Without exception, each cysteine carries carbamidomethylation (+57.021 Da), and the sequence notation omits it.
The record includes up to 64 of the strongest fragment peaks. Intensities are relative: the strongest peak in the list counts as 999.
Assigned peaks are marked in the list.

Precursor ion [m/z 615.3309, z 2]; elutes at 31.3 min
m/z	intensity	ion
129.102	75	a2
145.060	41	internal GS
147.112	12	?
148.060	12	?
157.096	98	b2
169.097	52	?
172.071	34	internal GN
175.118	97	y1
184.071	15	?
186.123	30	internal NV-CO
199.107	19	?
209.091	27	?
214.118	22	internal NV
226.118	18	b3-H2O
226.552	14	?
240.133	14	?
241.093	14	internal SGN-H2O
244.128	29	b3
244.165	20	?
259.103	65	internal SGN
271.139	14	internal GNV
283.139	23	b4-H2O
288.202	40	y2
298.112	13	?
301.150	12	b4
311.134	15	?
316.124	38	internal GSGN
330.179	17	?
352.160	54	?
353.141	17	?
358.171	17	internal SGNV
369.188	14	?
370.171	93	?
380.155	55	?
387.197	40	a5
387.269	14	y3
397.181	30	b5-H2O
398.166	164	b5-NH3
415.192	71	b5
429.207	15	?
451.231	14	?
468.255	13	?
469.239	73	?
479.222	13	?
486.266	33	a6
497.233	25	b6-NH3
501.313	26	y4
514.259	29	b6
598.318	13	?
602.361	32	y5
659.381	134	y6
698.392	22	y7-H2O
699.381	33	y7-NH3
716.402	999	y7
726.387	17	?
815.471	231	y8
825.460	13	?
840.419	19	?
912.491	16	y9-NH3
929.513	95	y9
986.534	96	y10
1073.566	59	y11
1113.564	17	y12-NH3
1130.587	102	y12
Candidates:
* VGSGNVGGTNVLR (near certain, 99%)
Modified residues: none
Molecular formula: C50H88N18O18
Error: -4.2 ppm
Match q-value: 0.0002
Protein match: Glycerol-3-phosphate acyltransferase (plsY, H9UD03)
Protein positions: 33-45
Precursor neutral mass: 1228.647 Da
Stretches of unproven order: none

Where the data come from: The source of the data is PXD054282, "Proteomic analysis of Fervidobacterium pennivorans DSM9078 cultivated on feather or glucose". organism=Fervidobacterium pennivorans DSM 9078. The sample: strain: DSM 9078; genome: CP003260. Proteolysis was carried out with trypsin. Instrument used: Orbitrap Exploris 480.